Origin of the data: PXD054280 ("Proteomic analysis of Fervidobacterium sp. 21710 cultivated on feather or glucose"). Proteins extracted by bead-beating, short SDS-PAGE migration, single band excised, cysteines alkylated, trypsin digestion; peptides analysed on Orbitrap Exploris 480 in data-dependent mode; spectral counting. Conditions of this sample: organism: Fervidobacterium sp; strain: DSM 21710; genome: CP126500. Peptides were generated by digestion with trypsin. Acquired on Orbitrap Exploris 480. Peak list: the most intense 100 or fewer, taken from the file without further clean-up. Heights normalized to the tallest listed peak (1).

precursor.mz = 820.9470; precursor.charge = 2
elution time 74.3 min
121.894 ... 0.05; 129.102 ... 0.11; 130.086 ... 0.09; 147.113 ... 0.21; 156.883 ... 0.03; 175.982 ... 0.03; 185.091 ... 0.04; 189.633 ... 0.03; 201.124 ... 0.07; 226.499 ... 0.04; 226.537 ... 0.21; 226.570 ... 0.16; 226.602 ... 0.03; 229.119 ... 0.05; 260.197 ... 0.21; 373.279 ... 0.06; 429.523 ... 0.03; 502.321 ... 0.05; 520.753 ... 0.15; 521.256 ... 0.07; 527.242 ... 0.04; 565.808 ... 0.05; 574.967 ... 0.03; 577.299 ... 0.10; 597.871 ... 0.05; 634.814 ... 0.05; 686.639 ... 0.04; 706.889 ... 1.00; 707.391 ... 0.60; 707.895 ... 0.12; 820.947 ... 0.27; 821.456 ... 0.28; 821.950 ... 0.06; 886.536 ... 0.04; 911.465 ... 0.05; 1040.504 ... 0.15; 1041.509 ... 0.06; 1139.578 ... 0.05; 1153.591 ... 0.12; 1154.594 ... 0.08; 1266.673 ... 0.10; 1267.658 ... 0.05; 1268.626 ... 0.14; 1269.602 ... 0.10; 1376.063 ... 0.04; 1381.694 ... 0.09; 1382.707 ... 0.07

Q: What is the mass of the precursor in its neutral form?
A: 1639.879 Da, found by subtracting 1.00728 from the m/z and multiplying the difference by 2.

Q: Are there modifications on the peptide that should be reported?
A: No, there is none to report.

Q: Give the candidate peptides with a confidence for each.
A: LDPSINDRLDEILK
Estimated confidence: confident, 99%

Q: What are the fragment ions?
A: y1 +K 147.11, y2 +L 260.20, y3 +I 373.28, y4 +E 502.32, y7 +RLD 886.54, y12^2 706.89, b2 +LD 229.12, b8 911.47, b10 +LD 1139.58, b11 +E 1268.63, b11^2 634.81, b12 +I 1381.69, y1-H2O 129.10, y1-NH3 130.09, a2 201.12, p^2 820.95, PS internal 185.09, y12^2 isotope 707.39, y12^2 2nd isotope 707.90, p^2 isotope 821.46, b12 isotope 1382.71

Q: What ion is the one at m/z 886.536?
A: Peak m/z 886.536 -> y7: the last 7 residues (RLDEILK), charge 1+.

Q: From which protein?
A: Thiamine ABC transporter substrate-binding protein (ENU12_00340, A0A7V4CLC8, Fervidobacterium pennivorans), residues 306 to 319 (other genes whose proteins hold it: 2).

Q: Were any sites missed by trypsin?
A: Cleavage did not occur after R8; the total is 1.